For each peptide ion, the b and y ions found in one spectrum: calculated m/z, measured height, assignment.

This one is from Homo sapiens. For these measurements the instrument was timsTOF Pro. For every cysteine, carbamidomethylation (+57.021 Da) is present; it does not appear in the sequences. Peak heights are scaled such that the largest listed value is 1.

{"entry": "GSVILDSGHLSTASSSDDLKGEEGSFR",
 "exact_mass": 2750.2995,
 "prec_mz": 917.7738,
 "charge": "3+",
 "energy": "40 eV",
 "peak_mz": [244.129, 357.213, 409.219, 455.225, 466.241, 470.297, 511.767, 595.283, 619.822, 626.794, 670.310, 672.356, 724.326, 757.342, 781.348, 792.860, 866.437, 886.900, 909.442, 921.939, 979.521, 1022.527, 1040.483, 1083.999, 1141.512, 1198.054],
 "y": [0.81, 0.64, 0.13, 0.62, 0.62, 0.42, 0.57, 0.27, 0.13, 0.66, 0.61, 0.75, 0.92, 0.26, 0.65, 0.47, 0.56, 0.84, 0.39, 1.00, 0.14, 0.56, 0.14, 0.55, 0.32, 0.14],
 "assignment": ["b3", "b4", "y3", "y8++", "y4", "b5", "y9++", "y5", "b13++", "y11++", "y12++", "b7", "y6", "y14++", "y7", "y15++", "b9", "y17++", "y8", "b19++", "b10", "y9", "y20++", "y21++", "y22++", "y23++"]}

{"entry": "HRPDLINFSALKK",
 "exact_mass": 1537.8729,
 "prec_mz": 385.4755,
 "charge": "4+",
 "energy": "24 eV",
 "peak_mz": [253.627, 275.208, 310.169, 388.292, 423.733, 459.329, 506.247, 546.361, 619.331, 693.429, 732.415, 846.458, 993.526],
 "y": [1.00, 0.56, 0.24, 0.42, 0.50, 0.24, 0.63, 0.28, 0.87, 0.22, 0.36, 0.21, 0.10],
 "assignment": ["b4++", "y2", "b5++", "y3", "b7++", "y4", "b4", "y5", "b5", "y6", "b6", "b7", "b8"]}

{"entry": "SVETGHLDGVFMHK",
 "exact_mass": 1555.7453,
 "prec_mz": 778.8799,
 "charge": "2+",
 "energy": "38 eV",
 "peak_mz": [284.172, 316.150, 415.212, 417.198, 562.281, 611.278, 661.349, 718.370, 724.362, 833.397, 839.389, 896.411, 946.482, 995.479, 1083.540, 1140.562, 1142.548, 1241.609],
 "y": [0.26, 0.52, 0.15, 0.33, 1.00, 0.56, 0.50, 0.55, 0.46, 0.78, 0.67, 0.15, 0.27, 0.13, 0.26, 0.15, 0.12, 0.13],
 "assignment": ["y2", "b3", "y3", "b4", "y4", "b6", "y5", "y6", "b7", "y7", "b8", "b9", "y8", "b10", "y9", "y10", "b11", "y11"]}

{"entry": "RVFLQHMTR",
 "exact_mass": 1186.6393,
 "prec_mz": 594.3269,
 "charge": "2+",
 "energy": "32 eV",
 "peak_mz": [403.245, 407.207, 516.329, 544.266, 644.388, 672.325, 781.447, 785.409, 912.487, 932.477, 1013.535, 1031.546],
 "y": [0.92, 0.92, 0.49, 0.39, 0.98, 0.36, 0.54, 1.00, 0.67, 0.18, 0.18, 0.77],
 "assignment": ["b3", "y3", "b4", "y4", "b5", "y5", "b6", "y6", "b7", "y7", "b8", "y8"]}